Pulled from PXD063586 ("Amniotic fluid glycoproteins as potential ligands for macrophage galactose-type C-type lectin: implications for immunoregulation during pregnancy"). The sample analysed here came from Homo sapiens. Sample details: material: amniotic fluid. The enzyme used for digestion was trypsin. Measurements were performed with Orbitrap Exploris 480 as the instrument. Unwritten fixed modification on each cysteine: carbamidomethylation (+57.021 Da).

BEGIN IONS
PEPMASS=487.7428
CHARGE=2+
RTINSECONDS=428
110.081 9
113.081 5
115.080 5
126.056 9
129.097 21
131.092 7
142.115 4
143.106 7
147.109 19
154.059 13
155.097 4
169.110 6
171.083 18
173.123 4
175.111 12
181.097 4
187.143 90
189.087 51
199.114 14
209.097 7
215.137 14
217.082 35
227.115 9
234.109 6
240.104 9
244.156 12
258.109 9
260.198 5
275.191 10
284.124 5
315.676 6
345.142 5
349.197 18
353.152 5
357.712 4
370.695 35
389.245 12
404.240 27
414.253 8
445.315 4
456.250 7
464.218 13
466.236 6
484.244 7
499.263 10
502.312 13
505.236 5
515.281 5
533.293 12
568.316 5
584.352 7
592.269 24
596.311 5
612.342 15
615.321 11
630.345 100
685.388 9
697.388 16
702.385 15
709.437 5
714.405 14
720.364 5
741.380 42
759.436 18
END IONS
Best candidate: SEQPEGSLK
Estimated probability: 95%
Other possibilities: -
Modified residues: none
Error: -0.6 ppm
Explained intensity: 35%
Bond coverage: 4 of 8
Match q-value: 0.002
Precursor neutral mass: 973.471 Da
Order not shown by the fragments: S1-E2, E5-S7, L8-K9
Peak labels: a2+ 189.087, b2+ 217.082, y2+ 260.198, int. PEG 284.124, y6++ 315.676, b3+ 345.142, y7-H2O++ 370.695, int. PEGSL 484.244, y5-H2O+ 515.281, y5+ 533.293, y6-H2O+ 612.342, y6+ 630.345, y7-NH3+ 741.380